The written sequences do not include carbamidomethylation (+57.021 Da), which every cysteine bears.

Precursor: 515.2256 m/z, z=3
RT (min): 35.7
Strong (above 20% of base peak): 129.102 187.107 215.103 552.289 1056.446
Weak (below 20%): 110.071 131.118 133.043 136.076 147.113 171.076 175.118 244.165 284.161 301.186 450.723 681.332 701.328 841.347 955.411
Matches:
1. DVICTNCEGHGGPK: near certain, 99%
Chemical formula: C61H98N20O23S2
Precursor error: -0.4 ppm
Backbone bonds with an ion: 8 of 13
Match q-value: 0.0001
From protein: HSP40, subfamily A, putative (PBANKA_0610900, A0A509AH17)
Taxon: Plasmodium berghei
Observed mass: 1542.655 Da
Order not shown by the fragments: D1-V2, I3-C4, N6-C7, G9-G11
Assignments: 187.107 -> a2, 129.102 -> y1-H2O, 215.103 -> b2, 1056.446 -> y10, 552.289 -> y6, 147.113 -> y1, 244.165 -> y2, 110.071 -> imm(H), 681.332 -> y7, 955.411 -> y9, 284.161 -> y3-NH3, 301.186 -> y3, 133.043 -> imm(C(cam))

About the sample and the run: Proteins were subjected to digestion with trypsin. The data come from Q Exactive Plus.